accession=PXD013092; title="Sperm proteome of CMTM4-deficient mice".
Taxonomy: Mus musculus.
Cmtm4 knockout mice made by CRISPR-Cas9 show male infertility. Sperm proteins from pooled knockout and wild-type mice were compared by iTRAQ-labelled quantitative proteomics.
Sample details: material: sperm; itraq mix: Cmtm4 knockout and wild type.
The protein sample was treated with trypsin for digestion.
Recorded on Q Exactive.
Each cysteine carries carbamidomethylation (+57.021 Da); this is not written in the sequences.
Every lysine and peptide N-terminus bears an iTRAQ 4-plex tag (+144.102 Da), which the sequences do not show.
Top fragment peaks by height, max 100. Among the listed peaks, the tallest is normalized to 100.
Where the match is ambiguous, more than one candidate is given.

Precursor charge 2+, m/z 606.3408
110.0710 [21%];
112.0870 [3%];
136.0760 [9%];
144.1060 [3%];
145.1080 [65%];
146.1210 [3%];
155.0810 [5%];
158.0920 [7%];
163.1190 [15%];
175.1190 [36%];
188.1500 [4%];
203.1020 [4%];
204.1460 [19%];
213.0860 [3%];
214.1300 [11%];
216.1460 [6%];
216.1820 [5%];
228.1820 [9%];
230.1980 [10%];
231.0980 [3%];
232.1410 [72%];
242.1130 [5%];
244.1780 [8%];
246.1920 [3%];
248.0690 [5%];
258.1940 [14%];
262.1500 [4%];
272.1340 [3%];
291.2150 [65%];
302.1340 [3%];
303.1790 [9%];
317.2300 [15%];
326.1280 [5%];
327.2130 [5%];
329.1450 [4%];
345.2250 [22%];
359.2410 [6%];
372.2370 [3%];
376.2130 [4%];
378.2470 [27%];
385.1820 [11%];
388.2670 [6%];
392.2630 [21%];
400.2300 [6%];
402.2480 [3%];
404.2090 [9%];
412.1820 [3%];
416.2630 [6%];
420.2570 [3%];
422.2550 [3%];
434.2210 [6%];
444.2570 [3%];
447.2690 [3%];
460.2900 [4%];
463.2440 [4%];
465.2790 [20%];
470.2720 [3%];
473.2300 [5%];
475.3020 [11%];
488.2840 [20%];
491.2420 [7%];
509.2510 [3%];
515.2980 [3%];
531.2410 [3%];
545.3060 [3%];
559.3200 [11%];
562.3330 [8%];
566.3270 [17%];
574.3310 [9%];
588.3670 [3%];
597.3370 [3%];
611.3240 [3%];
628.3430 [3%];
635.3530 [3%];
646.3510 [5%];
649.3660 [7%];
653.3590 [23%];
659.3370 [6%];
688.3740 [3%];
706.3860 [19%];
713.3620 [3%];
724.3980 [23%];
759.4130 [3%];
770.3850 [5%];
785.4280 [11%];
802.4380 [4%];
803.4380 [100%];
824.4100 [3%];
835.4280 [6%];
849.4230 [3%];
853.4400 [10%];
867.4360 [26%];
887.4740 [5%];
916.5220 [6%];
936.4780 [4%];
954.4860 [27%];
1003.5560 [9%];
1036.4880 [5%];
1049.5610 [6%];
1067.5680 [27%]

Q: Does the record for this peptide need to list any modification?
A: None.

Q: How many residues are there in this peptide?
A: Number of residues: 9.

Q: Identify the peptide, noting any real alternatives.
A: LTEASTSSK (very strong)

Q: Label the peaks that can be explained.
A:
cleaved tag: 145.1080
a1: 230.1980
b1: 258.1940
y1: 291.2150
internal TEA: 302.1340
b2: 359.2410
y2: 378.2470
y3-H2O: 447.2690
a3: 460.2900
y3: 465.2790
b3-H2O: 470.2720
b3: 488.2840
b4: 559.3200
y4: 566.3270
p-H2O(2+): 597.3370
b5-H2O: 628.3430
y5-H2O: 635.3530
b5: 646.3510
y5: 653.3590
y6-H2O: 706.3860
y6: 724.3980
y7-H2O: 835.4280
y7: 853.4400
y8-H2O: 936.4780
y8: 954.4860